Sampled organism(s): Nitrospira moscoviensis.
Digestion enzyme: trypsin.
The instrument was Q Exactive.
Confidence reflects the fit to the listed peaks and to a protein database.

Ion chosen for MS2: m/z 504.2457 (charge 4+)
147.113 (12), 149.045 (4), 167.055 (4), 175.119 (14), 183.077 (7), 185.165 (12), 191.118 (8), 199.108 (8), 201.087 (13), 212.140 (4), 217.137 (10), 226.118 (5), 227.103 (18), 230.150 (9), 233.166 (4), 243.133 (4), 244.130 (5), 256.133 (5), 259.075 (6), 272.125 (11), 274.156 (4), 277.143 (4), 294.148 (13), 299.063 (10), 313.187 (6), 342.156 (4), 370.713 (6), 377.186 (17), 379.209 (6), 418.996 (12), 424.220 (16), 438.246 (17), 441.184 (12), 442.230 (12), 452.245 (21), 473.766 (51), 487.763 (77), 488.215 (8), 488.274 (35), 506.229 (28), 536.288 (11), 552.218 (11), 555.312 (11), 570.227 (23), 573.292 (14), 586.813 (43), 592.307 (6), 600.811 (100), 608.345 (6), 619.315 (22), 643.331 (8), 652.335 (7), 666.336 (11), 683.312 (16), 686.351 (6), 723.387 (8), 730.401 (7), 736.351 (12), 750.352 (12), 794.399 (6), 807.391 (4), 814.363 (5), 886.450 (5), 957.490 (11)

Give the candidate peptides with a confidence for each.
RLREQGYAPEMIEM[+15.9949]M[+15.9949]K - 99%

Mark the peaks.
y1 (147.113), y2-CH4SO (230.150), y2 (294.148), y5^2+ (342.156), b6^2+ (370.713), y3-CH4SO (377.186), y3 (441.184), b7^2+ (452.245), b8^2+ (487.763), y4-CH4SO (506.229), b9^2+ (536.288), y4-H2O (552.218), y4 (570.227), b10^2+ (600.811), y5-CH4SO (619.315), b11^2+ (666.336), y5 (683.312), b6-NH3 (723.387), y6-CH4SO (750.352), b7-NH3 (886.450), b8-NH3 (957.490)

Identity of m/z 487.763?
m/z 487.763 corresponds to b8^2+, i.e. the first 8 residues (RLREQGYA), charge 2+.

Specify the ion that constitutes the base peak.
m/z 600.811 is labelled b10^2+, which refers to the first 10 residues (RLREQGYAPE), charge 2+.

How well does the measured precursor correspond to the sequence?
Error +2.7 ppm vs. calculated m/z 504.2443.

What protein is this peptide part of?
Putative Nitrite oxidoreductase, alpha subunit (NITMOv2_4033, A0A0K2GIJ5), residues 200 to 215 (not unique: other genes encoding it, 4).